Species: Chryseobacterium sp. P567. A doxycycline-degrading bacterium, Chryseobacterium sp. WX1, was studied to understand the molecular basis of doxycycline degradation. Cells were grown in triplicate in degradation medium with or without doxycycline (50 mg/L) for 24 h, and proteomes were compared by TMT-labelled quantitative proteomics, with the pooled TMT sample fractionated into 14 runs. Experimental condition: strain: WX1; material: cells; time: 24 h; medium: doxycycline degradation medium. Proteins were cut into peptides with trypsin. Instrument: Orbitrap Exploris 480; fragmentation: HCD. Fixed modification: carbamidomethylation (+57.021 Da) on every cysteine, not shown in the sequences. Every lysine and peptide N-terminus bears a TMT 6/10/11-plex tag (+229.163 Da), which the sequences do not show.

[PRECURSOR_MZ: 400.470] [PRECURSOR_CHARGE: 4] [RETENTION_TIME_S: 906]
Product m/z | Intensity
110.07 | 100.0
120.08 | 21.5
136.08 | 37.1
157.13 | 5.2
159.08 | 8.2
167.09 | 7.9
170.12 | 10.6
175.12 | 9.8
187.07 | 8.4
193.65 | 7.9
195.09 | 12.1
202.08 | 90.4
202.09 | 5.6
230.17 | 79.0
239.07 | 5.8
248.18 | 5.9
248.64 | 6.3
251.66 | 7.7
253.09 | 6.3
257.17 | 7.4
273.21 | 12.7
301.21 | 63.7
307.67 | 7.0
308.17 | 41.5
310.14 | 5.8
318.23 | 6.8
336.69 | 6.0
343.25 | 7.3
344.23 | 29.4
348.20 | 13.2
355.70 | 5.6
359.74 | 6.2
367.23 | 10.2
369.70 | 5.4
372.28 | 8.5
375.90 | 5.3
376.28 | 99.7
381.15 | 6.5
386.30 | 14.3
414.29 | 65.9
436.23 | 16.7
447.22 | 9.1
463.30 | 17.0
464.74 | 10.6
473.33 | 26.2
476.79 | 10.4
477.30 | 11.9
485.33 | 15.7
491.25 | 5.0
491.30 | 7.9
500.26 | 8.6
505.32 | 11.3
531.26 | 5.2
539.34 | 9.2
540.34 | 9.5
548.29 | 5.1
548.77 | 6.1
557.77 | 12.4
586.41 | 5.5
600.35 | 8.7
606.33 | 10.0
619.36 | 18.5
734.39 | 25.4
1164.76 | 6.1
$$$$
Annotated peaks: 376.28 [y(1) +K]; 505.32 [y(2) +E]; 619.36 [y(3) +N]; 734.39 [y(4) +D]; 436.23 [y(5)²⁺ +H]; 464.74 [y(6)²⁺ +G]; 500.26 [y(7)²⁺ +A]; 557.77 [y(8)²⁺ +D]; 301.21 [b(1) +A]; 414.29 [b(2) +I]; 485.33 [b(3) +A]; 600.35 [b(4) +D]; 491.25 [y(7)-H2O²⁺]; 548.77 [y(8)-H2O²⁺]; 273.21 [a(1)]; 386.30 [a(2)]; 159.08 [int(AD-CO)]; 167.09 [int(GH-CO)]; 187.07 [int(AD)]; 195.09 [int(GH)]; 253.09 [int(HD)]; 381.15 [int(DAGH)]; 110.07 [imm(H)]; 230.17 [whole tag]
Best candidate: AIADAGHDNEK
Conf.: almost certain, 99%
PTMs: only the fixed ones | Molecular formula: C62[13C]8H113N17[15N]2O23 | Calculated mass: 1597.8466 Da | Neutral mass: 1597.851 Da | Residues whose order the peaks leave open: none